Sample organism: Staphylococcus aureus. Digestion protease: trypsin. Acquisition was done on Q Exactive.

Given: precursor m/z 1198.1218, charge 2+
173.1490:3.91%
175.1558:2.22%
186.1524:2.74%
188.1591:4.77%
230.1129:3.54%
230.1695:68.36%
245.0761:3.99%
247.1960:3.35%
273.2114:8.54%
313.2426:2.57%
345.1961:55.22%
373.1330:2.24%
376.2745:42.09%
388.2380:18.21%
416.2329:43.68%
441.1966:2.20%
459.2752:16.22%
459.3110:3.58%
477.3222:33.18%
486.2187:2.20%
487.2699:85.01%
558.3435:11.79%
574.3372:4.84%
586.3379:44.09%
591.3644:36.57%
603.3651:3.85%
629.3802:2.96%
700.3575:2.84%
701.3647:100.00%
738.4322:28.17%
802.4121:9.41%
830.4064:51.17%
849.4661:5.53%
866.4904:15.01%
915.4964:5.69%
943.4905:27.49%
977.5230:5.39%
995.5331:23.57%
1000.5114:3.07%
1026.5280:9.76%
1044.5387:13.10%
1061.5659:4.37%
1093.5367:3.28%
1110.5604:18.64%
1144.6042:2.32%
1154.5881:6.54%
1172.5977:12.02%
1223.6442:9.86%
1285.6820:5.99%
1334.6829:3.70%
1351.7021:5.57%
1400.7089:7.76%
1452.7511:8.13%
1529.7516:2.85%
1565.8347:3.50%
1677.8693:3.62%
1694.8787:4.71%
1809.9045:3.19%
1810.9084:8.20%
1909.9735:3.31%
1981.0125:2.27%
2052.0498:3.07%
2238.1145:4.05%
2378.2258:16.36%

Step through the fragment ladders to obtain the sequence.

The precursor at m/z 1198.1218 with charge 2+ has a neutral mass of 2394.229 Da.

The y series goes from the C-terminus, and its starting value is water plus a proton (19.018):
y1 376.2745: +357.2567 = K(+229.16)
y2 477.3222: +101.0477 = T
y3 591.3644: +114.0422 = N
y4 738.4322: +147.0678 = F
y5 866.4904: +128.0582 = Q
y6 995.5331: +129.0427 = E
y7 1110.5604: +115.0273 = D
y8 1223.6442: +113.0838 = L/I
y9 1351.7021: +128.0579 = Q
y10 1452.7511: +101.0490 = T
y11 1565.8347: +113.0836 = L/I
y12 1694.8787: +129.0440 = E
y13 1809.9045: +115.0258 = D
What is left from the last y ion to MH+: 585.33 = a gap (residues unknown)

Reading from the N-terminal end, the b series starts at a proton (1.007):
b1 345.1961: +344.1888 = D with the terminal +229.16
b2 416.2329: +71.0368 = A
b3 487.2699: +71.0370 = A
b4 586.3379: +99.0680 = V
b5 701.3647: +115.0268 = D
b6 830.4064: +129.0417 = E
b7 943.4905: +113.0841 = L/I
b8 1044.5387: +101.0482 = T
b9 1172.5977: +128.0590 = Q
b10 1285.6820: +113.0843 = L/I
b11 1400.7089: +115.0269 = D
b12 1529.7516: +129.0427 = E

(+229.16)-DAAVDELTQIDEQFNTK(+229.16) matches; calculated mass 2394.232 Da. The ladders do not distinguish L from I.

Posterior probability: 0.99
Interpreted peaks: 230.1129 (internal TQ) | 230.1695 (whole tag) | 245.0761 (internal DE) | 345.1961 (b1) | 373.1330 (internal DEQ) | 376.2745 (y1) | 388.2380 (a2) | 416.2329 (b2) | 459.2752 (a3) | 459.3110 (y2-H2O) | 477.3222 (y2) | 486.2187 (internal QIDE) | 487.2699 (b3) | 558.3435 (a4) | 574.3372 (y3-NH3) | 586.3379 (b4) | 591.3644 (y3) | 701.3647 (b5) | 738.4322 (y4) | 802.4121 (a6) | 830.4064 (b6) | 849.4661 (y5-NH3) | 866.4904 (y5) | 915.4964 (a7) | 943.4905 (b7) | 977.5230 (y6-H2O) | 995.5331 (y6) | 1026.5280 (b8-H2O) | 1044.5387 (b8) | 1093.5367 (y7-NH3) | 1110.5604 (y7) | 1144.6042 (a9) | 1154.5881 (b9-H2O) | 1172.5977 (b9) | 1223.6442 (y8) | 1285.6820 (b10) | 1334.6829 (y9-NH3) | 1351.7021 (y9) | 1400.7089 (b11) | 1452.7511 (y10) | 1529.7516 (b12) | 1565.8347 (y11) | 1694.8787 (y12) | 1809.9045 (y13)